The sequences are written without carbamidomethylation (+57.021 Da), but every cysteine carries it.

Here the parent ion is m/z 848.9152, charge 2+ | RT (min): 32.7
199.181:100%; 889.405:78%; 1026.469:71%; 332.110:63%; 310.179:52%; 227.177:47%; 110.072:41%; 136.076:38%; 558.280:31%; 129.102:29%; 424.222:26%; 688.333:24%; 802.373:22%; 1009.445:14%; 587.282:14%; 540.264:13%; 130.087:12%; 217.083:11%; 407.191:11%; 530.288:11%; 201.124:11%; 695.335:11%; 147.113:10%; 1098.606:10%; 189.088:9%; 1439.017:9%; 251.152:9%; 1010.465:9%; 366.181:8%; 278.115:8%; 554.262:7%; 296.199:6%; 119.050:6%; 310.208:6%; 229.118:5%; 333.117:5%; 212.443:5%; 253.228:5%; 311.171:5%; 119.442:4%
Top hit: LISQ[Deamidated]DIHSNTYNYK
Probability correct: 99%
Modified residues: deamidation on Q4; Elemental formula: C75H113N19O26; Theoretical neutral mass: 1695.8104 Da; Precursor mass error: +3.2 ppm; Bonds covered: 10 of 13; Source protein: 60S ribosomal export protein NMD3 (NMD3, Q96D46); Neutral mass: 1695.816 Da; Residues whose order the peaks leave open: S3-D5
Assignments: 147.113: y1 | 310.179: y2 | 424.222: y3 | 587.282: y4 | 688.333: y5 | 802.373: y6 | 889.405: y7 | 1026.469: y8 | 227.177: b2 | 558.280: b5 | 129.102: y1-H2O | 130.087: y1-NH3 | 407.191: y3-NH3 | 1009.445: y8-NH3 | 296.199: b3-H2O | 540.264: b5-H2O | 199.181: a2 | 530.288: a5 | 189.088: int. SQ[Deamidated]-CO | 201.124: int. IS | 217.083: int. SQ[Deamidated] | 229.118: int. DI | 251.152: int. IH | 278.115: int. YN | 332.110: int. SQ[Deamidated]D | 366.181: int. DIH | 110.072: H immonium | 136.076: Y immonium

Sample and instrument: This one is from Homo sapiens. Proteins were digested with trypsin. Tandem mass spectra were obtained by HCD.